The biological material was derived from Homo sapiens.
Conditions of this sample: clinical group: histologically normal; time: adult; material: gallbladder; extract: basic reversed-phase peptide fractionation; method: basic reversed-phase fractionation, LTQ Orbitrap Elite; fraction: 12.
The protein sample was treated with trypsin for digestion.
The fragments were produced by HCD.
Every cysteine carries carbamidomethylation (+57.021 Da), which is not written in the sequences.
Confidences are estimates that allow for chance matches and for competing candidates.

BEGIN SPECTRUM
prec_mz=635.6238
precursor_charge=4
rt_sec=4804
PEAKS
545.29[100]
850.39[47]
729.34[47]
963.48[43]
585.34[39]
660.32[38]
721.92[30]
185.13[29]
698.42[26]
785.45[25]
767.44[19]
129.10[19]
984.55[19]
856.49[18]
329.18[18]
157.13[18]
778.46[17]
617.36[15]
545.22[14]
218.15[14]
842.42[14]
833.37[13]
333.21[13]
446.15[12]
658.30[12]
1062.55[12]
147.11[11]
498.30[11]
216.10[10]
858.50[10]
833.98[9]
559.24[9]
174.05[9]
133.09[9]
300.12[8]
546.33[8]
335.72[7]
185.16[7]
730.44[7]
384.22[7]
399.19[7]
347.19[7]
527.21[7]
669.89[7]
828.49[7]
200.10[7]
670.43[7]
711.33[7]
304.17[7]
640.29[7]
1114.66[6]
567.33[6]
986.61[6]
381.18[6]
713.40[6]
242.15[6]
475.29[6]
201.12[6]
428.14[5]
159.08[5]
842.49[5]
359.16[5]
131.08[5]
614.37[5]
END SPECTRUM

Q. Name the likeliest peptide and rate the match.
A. IRIDSLSAQLSQLQKQLAAKEAK
Confidence: 99%

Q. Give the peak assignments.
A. 129.10 -> y1-H2O; 147.11 -> y1; 201.12 -> y2-NH3; 218.15 -> y2; 329.18 -> y3-H2O; 347.19 -> y3; 384.22 -> b7-H2O++; 475.29 -> y4; 498.30 -> b4; 546.33 -> y5; 567.33 -> b5-H2O; 585.34 -> b5; 614.37 -> y11++; 617.36 -> y6; 669.89 -> y12-NH3++; 698.42 -> b6; 713.40 -> b13++; 721.92 -> y13++; 730.44 -> y7; 767.44 -> b7-H2O; 778.46 -> y14++; 785.45 -> b7; 828.49 -> a8; 833.98 -> y15-NH3++; 842.49 -> y15++; 856.49 -> b8; 858.50 -> y8; 984.55 -> b9; 1114.66 -> y10